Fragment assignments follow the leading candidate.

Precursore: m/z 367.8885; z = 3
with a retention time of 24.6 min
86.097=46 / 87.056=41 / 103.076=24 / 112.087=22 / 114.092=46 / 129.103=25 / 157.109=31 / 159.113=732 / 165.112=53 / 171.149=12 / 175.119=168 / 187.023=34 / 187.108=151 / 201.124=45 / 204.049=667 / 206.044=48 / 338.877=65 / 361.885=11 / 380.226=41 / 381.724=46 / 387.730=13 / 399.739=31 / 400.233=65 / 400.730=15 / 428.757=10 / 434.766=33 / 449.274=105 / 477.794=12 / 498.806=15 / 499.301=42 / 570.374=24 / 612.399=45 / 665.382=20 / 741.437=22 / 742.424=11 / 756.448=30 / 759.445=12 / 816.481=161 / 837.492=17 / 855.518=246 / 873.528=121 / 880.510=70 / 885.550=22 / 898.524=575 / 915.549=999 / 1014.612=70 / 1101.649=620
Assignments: 86.10 is Imm-L/I, 112.09 is Imm-R-NH3, 157.11 is y1-H2O, 159.11 is a2, 175.12 is y1, 187.11 is b2, 201.12 is int(SL), 338.88 is y8+++, 361.89 is precursor-H2O+++, 399.74 is y6-H2O++, 400.23 is y6-NH3++, 449.27 is y7-H2O++, 498.81 is y8-H2O++, 499.30 is y8-NH3++, 816.48 is y6, 898.52 is y7-NH3, 915.55 is y7, 1014.61 is y8, 1101.65 is precursor
Candidates, best first: {"SVVSLRRER": 0.95}
Matched intensity: 69%; Precursor neutral mass: 1100.644 Da

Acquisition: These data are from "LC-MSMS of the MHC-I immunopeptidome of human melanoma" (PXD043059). Sample origin: Homo sapiens. The sample: extract: MHC class I immunoprecipitated peptides. The peptides were analyzed without enzymatic digestion. What were the spectra measured on? orbitrap.